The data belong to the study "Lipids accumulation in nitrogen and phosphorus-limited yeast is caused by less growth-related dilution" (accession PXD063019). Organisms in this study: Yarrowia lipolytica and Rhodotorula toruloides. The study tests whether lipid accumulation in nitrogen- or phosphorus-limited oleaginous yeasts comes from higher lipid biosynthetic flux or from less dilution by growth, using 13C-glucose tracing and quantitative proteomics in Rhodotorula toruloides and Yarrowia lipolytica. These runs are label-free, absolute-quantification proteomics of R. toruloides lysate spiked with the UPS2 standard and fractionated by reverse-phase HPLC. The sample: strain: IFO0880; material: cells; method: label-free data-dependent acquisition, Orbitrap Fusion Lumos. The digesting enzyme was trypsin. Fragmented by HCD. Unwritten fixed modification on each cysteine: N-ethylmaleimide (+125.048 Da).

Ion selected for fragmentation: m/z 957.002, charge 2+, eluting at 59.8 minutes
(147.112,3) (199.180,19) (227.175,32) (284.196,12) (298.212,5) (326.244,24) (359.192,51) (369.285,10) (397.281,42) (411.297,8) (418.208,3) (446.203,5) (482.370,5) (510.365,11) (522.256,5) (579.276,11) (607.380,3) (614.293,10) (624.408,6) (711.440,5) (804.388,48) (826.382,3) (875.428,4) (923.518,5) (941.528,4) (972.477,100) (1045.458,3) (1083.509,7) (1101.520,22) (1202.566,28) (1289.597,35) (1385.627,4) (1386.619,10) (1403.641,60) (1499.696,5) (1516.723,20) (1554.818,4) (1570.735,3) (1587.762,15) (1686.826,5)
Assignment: LIVALNSTEPAPQGYPDK - 0.99
Calculated mass: 1911.9942 Da
Bond coverage: 14 of 17
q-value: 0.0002
Neutral mass: 1911.989 Da
Fragment matches: y1 = 147.112, a2 = 199.180, b2 = 227.175, internal-IVA = 284.196, b3 = 326.244, y3 = 359.192, a4 = 369.285, b4 = 397.281, internal-PQGY = 446.203, a5 = 482.370, b5 = 510.365, y4 = 522.256, y5 = 579.276, b6-NH3 = 607.380, internal-PAPQGY = 614.293, b6 = 624.408, b7 = 711.440, y7 = 804.388, y8 = 875.428, b9-H2O = 923.518, b9 = 941.528, y9 = 972.477, y10-H2O = 1083.509, y10 = 1101.520, y11 = 1202.566, y12 = 1289.597, y13-H2O = 1385.627, y13-NH3 = 1386.619, y13 = 1403.641, y14-NH3 = 1499.696, y14 = 1516.723, b15 = 1554.818, y15-NH3 = 1570.735, y15 = 1587.762, y16 = 1686.826